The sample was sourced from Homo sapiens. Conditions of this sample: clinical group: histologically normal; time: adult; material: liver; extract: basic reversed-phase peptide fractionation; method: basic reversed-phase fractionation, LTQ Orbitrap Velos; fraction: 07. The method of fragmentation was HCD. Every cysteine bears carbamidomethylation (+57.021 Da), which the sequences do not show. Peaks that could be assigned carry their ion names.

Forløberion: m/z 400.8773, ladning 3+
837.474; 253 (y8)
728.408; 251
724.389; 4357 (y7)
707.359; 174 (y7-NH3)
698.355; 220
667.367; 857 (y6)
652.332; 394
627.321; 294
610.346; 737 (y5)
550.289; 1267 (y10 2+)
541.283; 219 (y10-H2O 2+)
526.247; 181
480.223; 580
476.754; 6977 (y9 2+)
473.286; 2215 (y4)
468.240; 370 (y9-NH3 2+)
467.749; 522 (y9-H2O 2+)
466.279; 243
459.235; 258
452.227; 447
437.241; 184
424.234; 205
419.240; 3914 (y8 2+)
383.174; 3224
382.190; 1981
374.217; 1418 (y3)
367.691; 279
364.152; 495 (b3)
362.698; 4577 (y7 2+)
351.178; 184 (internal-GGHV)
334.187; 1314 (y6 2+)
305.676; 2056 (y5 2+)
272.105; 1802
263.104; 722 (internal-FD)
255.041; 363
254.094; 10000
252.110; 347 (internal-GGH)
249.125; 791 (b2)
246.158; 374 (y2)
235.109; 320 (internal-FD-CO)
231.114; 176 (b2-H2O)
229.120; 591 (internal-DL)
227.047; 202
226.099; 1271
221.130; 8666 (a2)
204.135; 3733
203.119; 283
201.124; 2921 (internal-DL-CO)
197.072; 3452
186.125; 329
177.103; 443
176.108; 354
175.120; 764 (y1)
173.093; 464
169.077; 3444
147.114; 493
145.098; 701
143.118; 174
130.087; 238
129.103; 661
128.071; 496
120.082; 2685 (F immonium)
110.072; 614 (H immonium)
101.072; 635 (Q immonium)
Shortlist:
#1 TFDLGGHVQAR (very high)
Molecular formula: C52H81N17O16
Theoretical neutral mass: 1199.6047 Da
Taxon: Homo sapiens
Residues whose order the peaks leave open: none